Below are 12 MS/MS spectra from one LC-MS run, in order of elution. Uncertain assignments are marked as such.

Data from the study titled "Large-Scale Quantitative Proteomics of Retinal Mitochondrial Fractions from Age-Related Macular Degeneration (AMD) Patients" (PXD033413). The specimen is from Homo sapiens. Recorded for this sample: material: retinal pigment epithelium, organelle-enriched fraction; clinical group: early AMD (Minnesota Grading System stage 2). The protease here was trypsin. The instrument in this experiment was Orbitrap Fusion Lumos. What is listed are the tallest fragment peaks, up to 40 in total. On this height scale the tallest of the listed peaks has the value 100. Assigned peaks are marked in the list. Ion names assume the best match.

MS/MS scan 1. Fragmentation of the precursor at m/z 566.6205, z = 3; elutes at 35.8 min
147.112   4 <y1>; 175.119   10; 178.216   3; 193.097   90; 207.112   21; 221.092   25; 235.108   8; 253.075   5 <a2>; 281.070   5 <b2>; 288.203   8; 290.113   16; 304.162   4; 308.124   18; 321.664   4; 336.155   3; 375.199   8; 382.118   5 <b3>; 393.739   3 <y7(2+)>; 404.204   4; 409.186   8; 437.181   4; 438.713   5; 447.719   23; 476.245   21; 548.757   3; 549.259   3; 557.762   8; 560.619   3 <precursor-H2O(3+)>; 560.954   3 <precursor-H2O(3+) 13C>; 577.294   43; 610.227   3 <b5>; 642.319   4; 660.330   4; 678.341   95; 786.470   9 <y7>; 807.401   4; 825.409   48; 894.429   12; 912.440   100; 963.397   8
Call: C[Pyro-carbamidomethyl]HTVESSKPNTLTLK
Chance of being right: 40%
Alternatives: none of these - 60%

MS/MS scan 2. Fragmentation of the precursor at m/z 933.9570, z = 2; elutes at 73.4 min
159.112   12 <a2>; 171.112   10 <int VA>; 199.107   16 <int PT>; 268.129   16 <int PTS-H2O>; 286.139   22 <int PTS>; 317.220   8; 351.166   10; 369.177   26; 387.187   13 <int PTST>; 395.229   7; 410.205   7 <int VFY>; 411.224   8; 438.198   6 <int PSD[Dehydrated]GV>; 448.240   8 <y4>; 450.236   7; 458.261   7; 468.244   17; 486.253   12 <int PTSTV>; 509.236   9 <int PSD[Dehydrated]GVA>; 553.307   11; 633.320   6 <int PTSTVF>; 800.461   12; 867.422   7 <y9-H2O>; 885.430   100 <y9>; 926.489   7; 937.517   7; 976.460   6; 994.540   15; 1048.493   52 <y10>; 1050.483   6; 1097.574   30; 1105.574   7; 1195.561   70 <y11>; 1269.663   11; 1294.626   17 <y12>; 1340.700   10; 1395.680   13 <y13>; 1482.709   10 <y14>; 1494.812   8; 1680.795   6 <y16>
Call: SVPTSTVFYPSD[Dehydrated]GVATEK
Chance of being right: 30%
Alternatives: SVPTSTVFYPS[Dehydrated]DGVATEK - 10%; none of these - 60%
These differ only in where the modification sits.

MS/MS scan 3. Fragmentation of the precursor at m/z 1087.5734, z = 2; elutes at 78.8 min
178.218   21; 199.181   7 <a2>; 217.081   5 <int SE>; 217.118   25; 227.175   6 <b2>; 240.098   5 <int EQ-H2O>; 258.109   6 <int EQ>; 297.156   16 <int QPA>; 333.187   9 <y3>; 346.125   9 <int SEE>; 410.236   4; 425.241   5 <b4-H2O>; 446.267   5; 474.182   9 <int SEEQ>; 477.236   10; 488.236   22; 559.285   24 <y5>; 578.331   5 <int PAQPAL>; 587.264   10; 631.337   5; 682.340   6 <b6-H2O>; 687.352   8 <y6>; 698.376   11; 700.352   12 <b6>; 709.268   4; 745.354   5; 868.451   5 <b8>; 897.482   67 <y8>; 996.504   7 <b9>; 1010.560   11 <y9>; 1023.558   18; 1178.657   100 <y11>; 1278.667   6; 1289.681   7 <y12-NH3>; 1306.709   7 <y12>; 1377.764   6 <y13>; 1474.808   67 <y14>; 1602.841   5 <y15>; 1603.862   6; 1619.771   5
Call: LISEEQPAQPALPIQPEGTR
Chance of being right: 99%

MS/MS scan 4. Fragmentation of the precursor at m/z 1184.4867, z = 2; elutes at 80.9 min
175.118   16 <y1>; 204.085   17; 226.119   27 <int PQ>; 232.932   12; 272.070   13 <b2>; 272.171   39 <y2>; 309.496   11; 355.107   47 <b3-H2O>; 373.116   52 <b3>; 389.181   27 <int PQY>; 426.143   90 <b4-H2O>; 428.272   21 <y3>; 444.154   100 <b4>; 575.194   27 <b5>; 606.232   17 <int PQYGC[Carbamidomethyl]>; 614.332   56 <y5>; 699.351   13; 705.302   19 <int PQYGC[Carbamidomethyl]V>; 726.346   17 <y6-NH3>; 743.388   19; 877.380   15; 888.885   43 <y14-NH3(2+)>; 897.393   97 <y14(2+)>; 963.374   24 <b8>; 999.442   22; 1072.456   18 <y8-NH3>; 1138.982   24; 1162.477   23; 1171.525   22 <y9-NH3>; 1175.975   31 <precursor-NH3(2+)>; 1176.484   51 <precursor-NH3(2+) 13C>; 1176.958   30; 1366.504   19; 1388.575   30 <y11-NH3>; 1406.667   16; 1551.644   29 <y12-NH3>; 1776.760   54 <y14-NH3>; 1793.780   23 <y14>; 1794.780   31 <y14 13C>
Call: C[Carbamidomethyl]Q[Ammonia-loss]TAMPQYGC[Carbamidomethyl]VWC[Carbamidomethyl]EGERPR
Chance of being right: 75%
Alternatives: none of these - 25%

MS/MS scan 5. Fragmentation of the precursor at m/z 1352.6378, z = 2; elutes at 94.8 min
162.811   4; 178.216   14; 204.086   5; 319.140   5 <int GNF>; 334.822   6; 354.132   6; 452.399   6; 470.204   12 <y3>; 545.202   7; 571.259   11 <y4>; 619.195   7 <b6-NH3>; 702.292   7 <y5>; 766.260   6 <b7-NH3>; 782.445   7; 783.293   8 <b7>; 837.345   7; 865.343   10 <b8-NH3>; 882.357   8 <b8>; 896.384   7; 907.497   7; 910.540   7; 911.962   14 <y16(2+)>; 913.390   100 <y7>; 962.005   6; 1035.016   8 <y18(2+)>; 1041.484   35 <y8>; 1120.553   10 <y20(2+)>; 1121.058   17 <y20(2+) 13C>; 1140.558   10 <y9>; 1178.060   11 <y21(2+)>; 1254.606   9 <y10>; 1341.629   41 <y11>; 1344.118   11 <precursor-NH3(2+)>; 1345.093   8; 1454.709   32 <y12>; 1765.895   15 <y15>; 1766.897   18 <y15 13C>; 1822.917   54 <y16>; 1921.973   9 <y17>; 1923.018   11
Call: GYEN[Deamidated]GNFVGPTIISNVKPNMTC[Carbamidomethyl]YK
Chance of being right: 70%
Alternatives: GYENGN[Deamidated]FVGPTIISNVKPNMTC[Carbamidomethyl]YK - 20%
These differ only in where the modification sits.

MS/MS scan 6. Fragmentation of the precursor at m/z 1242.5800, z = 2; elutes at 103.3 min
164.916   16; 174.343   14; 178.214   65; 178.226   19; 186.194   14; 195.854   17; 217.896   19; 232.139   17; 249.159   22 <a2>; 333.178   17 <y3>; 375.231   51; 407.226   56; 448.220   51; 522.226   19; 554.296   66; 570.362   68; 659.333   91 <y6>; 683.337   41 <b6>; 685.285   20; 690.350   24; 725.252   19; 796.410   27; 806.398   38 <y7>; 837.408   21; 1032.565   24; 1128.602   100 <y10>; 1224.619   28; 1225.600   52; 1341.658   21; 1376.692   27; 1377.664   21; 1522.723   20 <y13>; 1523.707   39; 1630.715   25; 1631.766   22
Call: IYSTAFDYFSC[Carbamidomethyl]PPKFPTQGEK at M+1
Chance of being right: 90%

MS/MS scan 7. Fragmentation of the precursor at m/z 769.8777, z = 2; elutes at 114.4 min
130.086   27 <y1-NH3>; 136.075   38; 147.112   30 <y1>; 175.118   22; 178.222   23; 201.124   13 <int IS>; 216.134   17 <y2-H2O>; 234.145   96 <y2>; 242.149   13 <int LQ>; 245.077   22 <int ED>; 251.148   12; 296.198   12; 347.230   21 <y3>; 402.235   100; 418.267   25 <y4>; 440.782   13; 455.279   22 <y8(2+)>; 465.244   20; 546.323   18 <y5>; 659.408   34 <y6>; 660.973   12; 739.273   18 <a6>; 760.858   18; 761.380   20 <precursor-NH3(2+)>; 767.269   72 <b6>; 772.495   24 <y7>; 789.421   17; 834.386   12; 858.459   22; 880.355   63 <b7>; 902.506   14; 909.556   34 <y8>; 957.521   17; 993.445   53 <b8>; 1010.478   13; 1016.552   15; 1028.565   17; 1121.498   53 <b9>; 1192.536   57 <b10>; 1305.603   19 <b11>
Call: C[Pyro-carbamidomethyl]LEDEHLLQAISK
Chance of being right: 70%
Alternatives: none of these - 30%

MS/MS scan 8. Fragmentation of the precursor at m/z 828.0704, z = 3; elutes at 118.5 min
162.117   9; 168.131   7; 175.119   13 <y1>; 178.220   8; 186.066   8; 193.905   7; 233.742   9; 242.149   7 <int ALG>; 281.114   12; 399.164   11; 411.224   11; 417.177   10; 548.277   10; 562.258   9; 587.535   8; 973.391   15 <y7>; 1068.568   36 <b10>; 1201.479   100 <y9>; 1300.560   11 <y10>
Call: EEIKPVMALGIVPMC[Carbamidomethyl]SYQMER at M+1
Chance of being right: 90%

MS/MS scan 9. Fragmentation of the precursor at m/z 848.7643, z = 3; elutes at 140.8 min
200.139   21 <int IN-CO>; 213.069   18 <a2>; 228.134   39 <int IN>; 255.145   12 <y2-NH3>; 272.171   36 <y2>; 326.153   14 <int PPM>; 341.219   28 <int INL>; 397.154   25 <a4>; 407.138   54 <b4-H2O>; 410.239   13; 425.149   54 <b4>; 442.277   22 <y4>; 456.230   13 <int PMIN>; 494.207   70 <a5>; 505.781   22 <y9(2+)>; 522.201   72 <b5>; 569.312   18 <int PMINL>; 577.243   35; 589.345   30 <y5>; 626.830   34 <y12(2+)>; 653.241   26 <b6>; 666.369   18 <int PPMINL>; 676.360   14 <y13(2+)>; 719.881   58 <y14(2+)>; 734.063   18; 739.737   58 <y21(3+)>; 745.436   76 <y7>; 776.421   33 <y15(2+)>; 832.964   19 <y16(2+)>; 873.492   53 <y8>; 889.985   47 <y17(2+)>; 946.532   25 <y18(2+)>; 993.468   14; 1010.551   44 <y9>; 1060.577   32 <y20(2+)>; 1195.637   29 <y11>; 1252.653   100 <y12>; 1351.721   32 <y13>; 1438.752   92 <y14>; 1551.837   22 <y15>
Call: C[Pyro-carbamidomethyl]PSPPMINLISVGGQHQGVFGLPR
Chance of being right: 70%
Alternatives: none of these - 30%

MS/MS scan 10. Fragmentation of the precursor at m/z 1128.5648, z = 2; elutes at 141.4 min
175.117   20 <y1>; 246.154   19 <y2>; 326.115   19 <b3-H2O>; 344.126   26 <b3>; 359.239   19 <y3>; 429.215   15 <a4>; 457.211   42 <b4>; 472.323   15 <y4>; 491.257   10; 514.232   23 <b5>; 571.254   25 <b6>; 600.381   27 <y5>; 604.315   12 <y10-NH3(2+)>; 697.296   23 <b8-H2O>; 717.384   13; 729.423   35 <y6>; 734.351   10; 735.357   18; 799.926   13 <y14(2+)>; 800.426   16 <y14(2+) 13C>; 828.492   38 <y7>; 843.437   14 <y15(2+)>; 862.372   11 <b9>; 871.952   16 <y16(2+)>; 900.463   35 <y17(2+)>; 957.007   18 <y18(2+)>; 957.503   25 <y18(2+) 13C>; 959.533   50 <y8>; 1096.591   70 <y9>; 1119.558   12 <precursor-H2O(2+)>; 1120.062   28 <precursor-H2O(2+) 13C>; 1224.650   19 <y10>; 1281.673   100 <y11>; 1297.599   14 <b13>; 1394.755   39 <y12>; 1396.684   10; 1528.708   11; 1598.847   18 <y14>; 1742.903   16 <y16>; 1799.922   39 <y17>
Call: C[Pyro-carbamidomethyl]TVIGGSGFLGQHMVEQLLAR
Chance of being right: 70%
Alternatives: none of these - 30%

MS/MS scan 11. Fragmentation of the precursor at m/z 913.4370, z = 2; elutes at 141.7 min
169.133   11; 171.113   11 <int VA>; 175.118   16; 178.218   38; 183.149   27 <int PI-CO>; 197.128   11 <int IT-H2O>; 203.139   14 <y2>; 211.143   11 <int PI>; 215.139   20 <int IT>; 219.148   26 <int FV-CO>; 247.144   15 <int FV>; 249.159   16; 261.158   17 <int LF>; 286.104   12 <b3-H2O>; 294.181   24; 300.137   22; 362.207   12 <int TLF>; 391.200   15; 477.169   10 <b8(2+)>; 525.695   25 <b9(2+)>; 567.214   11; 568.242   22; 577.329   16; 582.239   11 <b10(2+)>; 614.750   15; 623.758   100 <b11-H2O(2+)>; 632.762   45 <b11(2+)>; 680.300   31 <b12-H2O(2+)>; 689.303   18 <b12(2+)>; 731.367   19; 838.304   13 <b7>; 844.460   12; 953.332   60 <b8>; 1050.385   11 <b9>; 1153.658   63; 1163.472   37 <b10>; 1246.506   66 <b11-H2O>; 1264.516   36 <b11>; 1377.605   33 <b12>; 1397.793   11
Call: SSEC[Carbamidomethyl]MKDDPITLFVAL
Chance of being right: 90%

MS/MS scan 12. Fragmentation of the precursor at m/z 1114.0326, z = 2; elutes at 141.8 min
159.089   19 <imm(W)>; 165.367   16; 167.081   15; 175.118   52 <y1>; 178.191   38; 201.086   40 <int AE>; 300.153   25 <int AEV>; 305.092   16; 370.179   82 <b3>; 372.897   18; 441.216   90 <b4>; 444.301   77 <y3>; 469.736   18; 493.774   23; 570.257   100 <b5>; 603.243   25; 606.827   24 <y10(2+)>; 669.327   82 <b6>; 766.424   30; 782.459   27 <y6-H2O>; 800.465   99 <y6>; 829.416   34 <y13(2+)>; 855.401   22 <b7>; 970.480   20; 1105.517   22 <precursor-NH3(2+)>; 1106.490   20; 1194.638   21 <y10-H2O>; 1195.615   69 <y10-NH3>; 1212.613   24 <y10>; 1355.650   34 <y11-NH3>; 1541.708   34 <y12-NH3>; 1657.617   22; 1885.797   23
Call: C[Pyro-carbamidomethyl]LIAEVWC[Carbamidomethyl]PEADLQDLRR
Chance of being right: 70%
Alternatives: none of these - 30%